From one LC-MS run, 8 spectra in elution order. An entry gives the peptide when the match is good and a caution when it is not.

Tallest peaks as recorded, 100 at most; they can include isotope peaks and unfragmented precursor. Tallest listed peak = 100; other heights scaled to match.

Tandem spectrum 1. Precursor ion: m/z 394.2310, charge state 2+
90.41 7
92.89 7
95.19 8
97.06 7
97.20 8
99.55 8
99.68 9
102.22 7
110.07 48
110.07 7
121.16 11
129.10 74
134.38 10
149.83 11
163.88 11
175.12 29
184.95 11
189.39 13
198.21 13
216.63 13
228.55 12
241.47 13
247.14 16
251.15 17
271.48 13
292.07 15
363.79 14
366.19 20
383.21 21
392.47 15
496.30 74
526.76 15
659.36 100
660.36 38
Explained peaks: none
Peptide: no reliable match
Neutral mass: 786.447 Da

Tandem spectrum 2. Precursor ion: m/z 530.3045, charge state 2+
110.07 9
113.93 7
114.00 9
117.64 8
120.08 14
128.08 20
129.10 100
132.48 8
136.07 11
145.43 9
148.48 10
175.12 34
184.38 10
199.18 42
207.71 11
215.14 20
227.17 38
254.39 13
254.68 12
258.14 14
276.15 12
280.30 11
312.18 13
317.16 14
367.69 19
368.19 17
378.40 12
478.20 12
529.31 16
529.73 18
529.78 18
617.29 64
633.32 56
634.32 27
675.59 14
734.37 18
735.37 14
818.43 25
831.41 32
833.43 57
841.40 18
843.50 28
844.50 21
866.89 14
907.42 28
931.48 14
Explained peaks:
110.07	immonium H
175.12	y1
199.18	a2
227.17	b2
312.18	y2
317.16	y5^2
367.69	y6^2
368.19	y6^2 M+1
633.32	y5
634.32	y5 M+1
734.37	y6
735.37	y6 M+1
833.43	y7
Peptide: ILVTPSHHR
Probability correct: 85%
Precursor mass error: -3.8 ppm; Backbone bonds with an ion: 5 of 8; Neutral mass: 1058.594 Da

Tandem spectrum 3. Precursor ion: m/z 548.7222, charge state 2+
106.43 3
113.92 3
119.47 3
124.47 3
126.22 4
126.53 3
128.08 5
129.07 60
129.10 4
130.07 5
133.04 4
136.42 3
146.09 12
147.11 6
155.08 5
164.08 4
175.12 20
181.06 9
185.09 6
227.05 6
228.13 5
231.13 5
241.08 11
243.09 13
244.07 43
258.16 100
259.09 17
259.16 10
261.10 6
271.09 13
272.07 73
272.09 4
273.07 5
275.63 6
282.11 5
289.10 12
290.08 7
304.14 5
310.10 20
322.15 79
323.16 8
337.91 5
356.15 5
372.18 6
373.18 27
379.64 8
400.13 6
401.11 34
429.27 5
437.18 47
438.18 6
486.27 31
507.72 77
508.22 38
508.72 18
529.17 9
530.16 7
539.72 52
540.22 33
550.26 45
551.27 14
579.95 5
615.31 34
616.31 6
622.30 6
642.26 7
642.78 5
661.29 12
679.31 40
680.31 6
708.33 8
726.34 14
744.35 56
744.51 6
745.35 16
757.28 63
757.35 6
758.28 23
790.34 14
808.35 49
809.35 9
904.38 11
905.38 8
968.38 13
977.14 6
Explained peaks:
133.04	immonium C(cam)
175.12	y1
241.08	int EE-H2O
258.16	y2-CH4SO
259.09	int EE
259.16	y2-CH4SO M+1
261.10	a2
271.09	b2-H2O
272.07	b2-NH3
273.07	b2-NH3 M+1
275.63	y4^2
289.10	b2
290.08	int C(cam)E
304.14	y2-H2O
322.15	y2
323.16	y2 M+1
372.18	int EEL
373.18	y3-CH4SO
400.13	b3-H2O
401.11	b3-NH3
437.18	y3
438.18	y3 M+1
486.27	y4-CH4SO
529.17	b4-H2O
530.16	b4-NH3
539.72	prec-H2O^2
540.22	prec-H2O^2 M+1
615.31	y5-CH4SO
616.31	y5-CH4SO M+1
642.26	b5-H2O
661.29	y5-H2O
679.31	y5
680.31	y5 M+1
744.35	y6-CH4SO
745.35	y6-CH4SO M+1
757.28	b6-H2O
758.28	b6-H2O M+1
790.34	y6-H2O
808.35	y6
809.35	y6 M+1
904.38	y7-CH4SO
905.38	y7-CH4SO M+1
968.38	y7
Peptide: QC(cam)EELDM(ox)R
Probability correct: 99%
Precursor mass error: -2.4 ppm; Backbone bonds with an ion: 7 of 7; Neutral mass: 1095.430 Da

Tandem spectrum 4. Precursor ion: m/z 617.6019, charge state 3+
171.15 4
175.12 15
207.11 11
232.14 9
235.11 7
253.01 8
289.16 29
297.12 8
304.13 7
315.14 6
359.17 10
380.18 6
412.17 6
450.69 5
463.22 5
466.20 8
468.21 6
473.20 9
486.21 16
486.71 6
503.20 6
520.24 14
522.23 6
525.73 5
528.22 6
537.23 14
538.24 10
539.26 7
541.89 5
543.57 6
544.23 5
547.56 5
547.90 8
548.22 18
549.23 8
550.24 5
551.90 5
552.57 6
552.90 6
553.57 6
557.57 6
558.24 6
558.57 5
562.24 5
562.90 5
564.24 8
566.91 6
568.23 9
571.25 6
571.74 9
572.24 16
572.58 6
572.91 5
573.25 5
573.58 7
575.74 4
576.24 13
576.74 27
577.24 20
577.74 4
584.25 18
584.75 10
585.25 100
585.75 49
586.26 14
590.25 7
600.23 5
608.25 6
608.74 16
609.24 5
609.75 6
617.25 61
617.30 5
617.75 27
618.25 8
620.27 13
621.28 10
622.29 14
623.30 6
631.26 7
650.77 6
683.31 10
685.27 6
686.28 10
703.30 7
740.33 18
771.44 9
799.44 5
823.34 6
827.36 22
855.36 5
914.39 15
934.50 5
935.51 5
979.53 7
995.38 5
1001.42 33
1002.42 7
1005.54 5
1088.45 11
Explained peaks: none
Peptide: unidentified
Neutral mass: 1849.784 Da
Several fragments fit a peptide of similar m/z: FSSSSGYGGGSSR/2 at m/z 618.27, with y1 175.12, b2 235.11, y5 463.22, y6 520.24, y7 683.31, y8 740.33, y9 827.36, y10 914.39, y11 1001.42, y12 1088.45

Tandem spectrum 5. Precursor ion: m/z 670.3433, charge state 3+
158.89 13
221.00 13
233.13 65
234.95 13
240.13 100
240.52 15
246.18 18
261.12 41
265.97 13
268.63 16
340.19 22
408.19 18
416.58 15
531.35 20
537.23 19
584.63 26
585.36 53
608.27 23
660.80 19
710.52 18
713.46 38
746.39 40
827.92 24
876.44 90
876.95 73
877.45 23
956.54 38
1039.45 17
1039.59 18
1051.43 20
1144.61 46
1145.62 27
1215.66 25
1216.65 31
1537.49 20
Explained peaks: none
Peptide: unknown
Neutral mass: 2008.008 Da

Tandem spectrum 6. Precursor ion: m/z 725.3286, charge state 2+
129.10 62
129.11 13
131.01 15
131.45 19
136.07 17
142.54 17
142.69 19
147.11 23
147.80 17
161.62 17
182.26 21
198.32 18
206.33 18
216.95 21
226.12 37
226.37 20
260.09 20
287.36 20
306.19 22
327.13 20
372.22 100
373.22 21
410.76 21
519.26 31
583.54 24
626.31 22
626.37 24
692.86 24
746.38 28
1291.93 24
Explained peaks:
129.10	y1-H2O
147.11	y1
260.09	b3
372.22	y3
373.22	y3 M+1
519.26	y4
746.38	y6
Peptide: DGSSEEVNLM(ox)PQK
Probability correct: 90%
Precursor mass error: -1.8 ppm; Backbone bonds with an ion: 5 of 12; Neutral mass: 1448.643 Da

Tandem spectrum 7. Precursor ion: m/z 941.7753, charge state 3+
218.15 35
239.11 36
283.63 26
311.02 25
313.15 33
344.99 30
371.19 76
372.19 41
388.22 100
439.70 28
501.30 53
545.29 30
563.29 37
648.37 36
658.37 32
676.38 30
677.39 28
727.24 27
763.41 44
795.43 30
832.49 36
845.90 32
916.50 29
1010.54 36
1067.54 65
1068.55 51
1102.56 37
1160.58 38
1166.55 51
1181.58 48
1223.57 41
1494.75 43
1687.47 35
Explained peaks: none
Peptide: unknown
Neutral mass: 2822.304 Da

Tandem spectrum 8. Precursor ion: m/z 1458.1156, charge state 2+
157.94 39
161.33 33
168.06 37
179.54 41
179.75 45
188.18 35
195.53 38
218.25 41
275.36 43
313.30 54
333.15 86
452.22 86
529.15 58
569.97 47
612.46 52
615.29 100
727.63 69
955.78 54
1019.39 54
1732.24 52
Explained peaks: none
Peptide: unidentified
Neutral mass: 2914.217 Da

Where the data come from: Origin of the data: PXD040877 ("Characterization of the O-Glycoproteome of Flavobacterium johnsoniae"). The sample material stems from Flavobacterium johnsoniae UW101. The study characterises the O-glycoproteome of the gliding Bacteroidota bacterium Flavobacterium johnsoniae, identifying glycosylation sites and the major glycan structure. Cells were fractionated into membrane (cell envelope), soluble and culture fluid fractions. Each fraction was separated by SDS-PAGE into 12 bands and analysed. Conditions of this sample: strain: UW101; extract: SDS-PAGE gel bands, trypsin digest. The proteins underwent trypsin digestion. MS instrument: Orbitrap Fusion Lumos.